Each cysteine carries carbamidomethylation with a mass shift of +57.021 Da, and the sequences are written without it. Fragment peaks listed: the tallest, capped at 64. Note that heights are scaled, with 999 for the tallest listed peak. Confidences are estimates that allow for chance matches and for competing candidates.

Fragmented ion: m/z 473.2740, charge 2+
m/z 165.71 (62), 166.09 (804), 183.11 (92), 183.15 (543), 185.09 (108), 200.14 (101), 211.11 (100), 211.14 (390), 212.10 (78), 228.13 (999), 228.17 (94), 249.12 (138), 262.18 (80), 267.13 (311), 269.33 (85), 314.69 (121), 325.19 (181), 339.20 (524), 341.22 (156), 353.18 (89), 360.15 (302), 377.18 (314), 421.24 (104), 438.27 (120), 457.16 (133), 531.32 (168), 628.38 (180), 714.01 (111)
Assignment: INLPIQTF (prob. 0.99)
PTMs: none
Formula: C45H72N10O12
Monoisotopic mass: 944.5331 Da
Error: +0.3 ppm
Matched intensity: 74%
Bonds covered: 5 of 7
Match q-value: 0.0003
Protein: Desmin (Des, P31001)
Protein's organism: Mus musculus
Termini: one end was not made by the enzyme
Order not fixed by the main ion series: I1-N2, I5-Q6
What each peak is: y1 at 166.09; int. LP-CO at 183.15; a2 at 200.14; b2-NH3 at 211.11; int. LP at 211.14; b2 at 228.13; y2-H2O at 249.12; y2 at 267.13; int. NLP at 325.19; int. PIQ at 339.20; b3 at 341.22; y3-H2O at 377.18; b4-NH3 at 421.24; b4 at 438.27

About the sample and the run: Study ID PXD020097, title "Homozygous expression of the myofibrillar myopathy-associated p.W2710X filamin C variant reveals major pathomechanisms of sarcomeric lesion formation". The sample comes from Mus musculus. Sample conditions: material: soleus muscle fiber sarcoplasm, laser-microdissected; extract: tryptic digest. The digesting enzyme was trypsin. Measurements were performed with Q Exactive as the instrument.